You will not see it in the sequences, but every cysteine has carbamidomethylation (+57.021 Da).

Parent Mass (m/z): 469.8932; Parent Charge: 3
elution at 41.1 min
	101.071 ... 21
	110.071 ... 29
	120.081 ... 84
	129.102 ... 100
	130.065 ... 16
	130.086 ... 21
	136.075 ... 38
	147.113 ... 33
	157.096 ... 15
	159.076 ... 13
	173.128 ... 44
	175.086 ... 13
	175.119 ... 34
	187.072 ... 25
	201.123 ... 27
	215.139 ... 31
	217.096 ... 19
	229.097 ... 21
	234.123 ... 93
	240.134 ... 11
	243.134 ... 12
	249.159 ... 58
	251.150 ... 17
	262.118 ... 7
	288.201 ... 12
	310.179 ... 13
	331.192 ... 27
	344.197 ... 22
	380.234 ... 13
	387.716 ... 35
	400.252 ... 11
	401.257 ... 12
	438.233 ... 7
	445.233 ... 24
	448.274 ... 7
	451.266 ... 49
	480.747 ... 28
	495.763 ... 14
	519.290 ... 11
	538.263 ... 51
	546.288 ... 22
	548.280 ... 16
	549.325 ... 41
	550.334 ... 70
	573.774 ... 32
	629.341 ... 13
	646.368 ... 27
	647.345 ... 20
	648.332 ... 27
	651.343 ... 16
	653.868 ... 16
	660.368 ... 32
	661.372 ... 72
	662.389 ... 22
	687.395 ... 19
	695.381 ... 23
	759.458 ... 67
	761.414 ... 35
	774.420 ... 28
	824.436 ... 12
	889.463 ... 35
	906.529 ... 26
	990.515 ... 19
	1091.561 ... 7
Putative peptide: NFADADSHVYIR (prob. 0.99)
Modified residues: none
Elemental formula: C62H90N18O20
Monoisotopic mass: 1406.6579 Da
Explained intensity: 38%
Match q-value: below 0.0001
Measured neutral mass: 1406.658 Da
Stretches of unproven order: N1-F2
Fragment assignments: 110.071 is immonium H; 120.081 is immonium F; 136.075 is immonium Y; 175.119 is y1; 234.123 is a2; 262.118 is b2; 288.201 is y2; 344.197 is y5²⁺; 387.716 is y6²⁺; 445.233 is y7²⁺; 451.266 is y3; 480.747 is y8²⁺; 538.263 is y9²⁺; 550.334 is y4; 573.774 is y10²⁺; 687.395 is y5; 774.420 is y6; 889.463 is y7
Likely interfering peptide: ISLTTQLEDTKR, 3+, precursor 468.93. Ions: 201.123 is b2; 519.290 is y4; 648.332 is y5; 761.414 is y6; 990.515 is y8; 1091.561 is y9

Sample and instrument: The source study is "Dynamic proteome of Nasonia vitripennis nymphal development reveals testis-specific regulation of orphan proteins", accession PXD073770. Organism of origin: Nasonia vitripennis. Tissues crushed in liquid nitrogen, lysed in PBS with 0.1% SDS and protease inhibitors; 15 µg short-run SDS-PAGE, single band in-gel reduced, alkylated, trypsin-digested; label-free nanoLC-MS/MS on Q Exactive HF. enzyme=trypsin. MS/MS acquired on Q Exactive HF.